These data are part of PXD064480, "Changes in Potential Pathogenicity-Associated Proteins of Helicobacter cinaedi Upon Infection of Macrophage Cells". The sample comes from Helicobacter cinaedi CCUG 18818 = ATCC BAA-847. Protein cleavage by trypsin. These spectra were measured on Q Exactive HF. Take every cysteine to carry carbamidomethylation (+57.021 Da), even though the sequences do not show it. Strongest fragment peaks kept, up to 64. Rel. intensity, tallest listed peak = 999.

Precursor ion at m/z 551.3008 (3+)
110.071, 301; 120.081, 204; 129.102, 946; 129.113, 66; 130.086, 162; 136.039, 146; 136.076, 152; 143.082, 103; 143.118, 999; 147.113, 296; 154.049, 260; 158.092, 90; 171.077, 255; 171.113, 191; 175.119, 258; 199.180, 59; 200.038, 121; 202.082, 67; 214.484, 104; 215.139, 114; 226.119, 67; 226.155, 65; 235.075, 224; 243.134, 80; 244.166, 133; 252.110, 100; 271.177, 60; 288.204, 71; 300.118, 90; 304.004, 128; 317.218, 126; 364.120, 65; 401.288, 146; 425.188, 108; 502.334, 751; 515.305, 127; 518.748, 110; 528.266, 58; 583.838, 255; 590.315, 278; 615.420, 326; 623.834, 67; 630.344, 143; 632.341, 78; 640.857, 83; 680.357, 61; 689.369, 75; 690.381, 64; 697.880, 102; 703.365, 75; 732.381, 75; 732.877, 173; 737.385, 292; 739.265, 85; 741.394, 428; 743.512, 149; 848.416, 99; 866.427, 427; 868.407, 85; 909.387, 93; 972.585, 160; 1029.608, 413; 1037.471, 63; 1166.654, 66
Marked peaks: imm H (110.071) | imm R (129.113) | a2 (143.118) | y1-NH3 (158.092) | b2 (171.113) | y1 (175.119) | int(SN) (202.082) | int(IT) (215.139) | int(NH) (252.110) | y2-NH3 (271.177) | y2 (288.204) | y3 (401.288) | y4 (502.334) | y10 2+ (515.305) | y11 2+ (583.838) | y5 (615.420) | y12-NH3 2+ (632.341) | y12 2+ (640.857) | y13-NH3 2+ (689.369) | y13 2+ (697.880) | y14-H2O 2+ (732.381) | y14-NH3 2+ (732.877) | y14 2+ (741.394) | y6 (743.512) | b10 (909.387) | y9 (972.585) | y10 (1029.608) | b11 (1037.471) | y11 (1166.654)
ID: GLSNNHGGGDKITLIR (almost certain)
PTMs: none; Precursor mass error: +0.2 ppm; Bond coverage: 12 of 15; From protein: Uncharacterized protein (HCBAA847_1956, A0AAI8MP45); Protein positions: 113-128; Observed mass: 1650.881 Da; Stretches of unproven order: G1-L2, G8-D10